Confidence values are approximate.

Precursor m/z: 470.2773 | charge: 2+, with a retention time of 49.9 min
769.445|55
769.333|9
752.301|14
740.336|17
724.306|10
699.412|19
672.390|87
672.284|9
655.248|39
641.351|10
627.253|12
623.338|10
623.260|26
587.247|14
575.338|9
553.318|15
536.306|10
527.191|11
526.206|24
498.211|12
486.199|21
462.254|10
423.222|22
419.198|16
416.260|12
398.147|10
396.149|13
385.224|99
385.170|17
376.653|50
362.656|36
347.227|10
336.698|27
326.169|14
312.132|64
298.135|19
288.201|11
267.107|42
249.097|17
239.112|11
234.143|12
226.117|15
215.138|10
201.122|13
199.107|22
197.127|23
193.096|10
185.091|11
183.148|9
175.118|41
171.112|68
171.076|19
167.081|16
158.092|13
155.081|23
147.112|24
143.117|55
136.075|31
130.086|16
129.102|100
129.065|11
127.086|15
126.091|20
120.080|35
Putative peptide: VAPPLDLSK, 0.99
Modifications: none
Formula: C43H74N10O13
Monoisotopic mass: 938.5437 Da
Error: -3.9 ppm
Bond coverage: 7 of 8
Precursor neutral mass: 938.540 Da
Order not fixed by the main ion series: V1-A2
Fragment matches:
769.445|55 <y7>
769.333|9 <unknown>
752.301|14 <unknown>
740.336|17 <unknown>
724.306|10 <unknown>
699.412|19 <unknown>
672.390|87 <y6>
672.284|9 <unknown>
655.248|39 <unknown>
641.351|10 <unknown>
627.253|12 <unknown>
623.338|10 <internal-PPLDLS>
623.260|26 <unknown>
587.247|14 <unknown>
575.338|9 <y5>
553.318|15 <unknown>
536.306|10 <internal-PPLDL>
527.191|11 <unknown>
526.206|24 <unknown>
498.211|12 <unknown>
486.199|21 <unknown>
462.254|10 <y4>
423.222|22 <internal-PPLD>
419.198|16 <unknown>
416.260|12 <unknown>
398.147|10 <unknown>
396.149|13 <unknown>
385.224|99 <y7^2>
385.170|17 <unknown>
376.653|50 <unknown>
362.656|36 <unknown>
347.227|10 <y3>
336.698|27 <y6^2>
326.169|14 <internal-PLD>
312.132|64 <unknown>
298.135|19 <unknown>
288.201|11 <unknown>
267.107|42 <unknown>
249.097|17 <unknown>
239.112|11 <unknown>
234.143|12 <y2>
226.117|15 <unknown>
215.138|10 <unknown>
201.122|13 <unknown>
199.107|22 <unknown>
197.127|23 <unknown>
193.096|10 <unknown>
185.091|11 <unknown>
183.148|9 <unknown>
175.118|41 <unknown>
171.112|68 <b2>
171.076|19 <unknown>
167.081|16 <unknown>
158.092|13 <unknown>
155.081|23 <unknown>
147.112|24 <y1>
143.117|55 <a2>
136.075|31 <unknown>
130.086|16 <y1-NH3>
129.102|100 <y1-H2O>
129.065|11 <unknown>
127.086|15 <unknown>
126.091|20 <unknown>
120.080|35 <unknown>

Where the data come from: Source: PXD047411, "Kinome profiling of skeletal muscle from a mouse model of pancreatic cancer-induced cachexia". Sampled organism(s): Mus musculus. Sample details: strain: C57BL/6J; material: quadriceps muscle; extract: multiplexed kinase inhibitor bead enrichment. The digesting enzyme was trypsin. MS2 spectra: HCD, acquired on Q Exactive HF.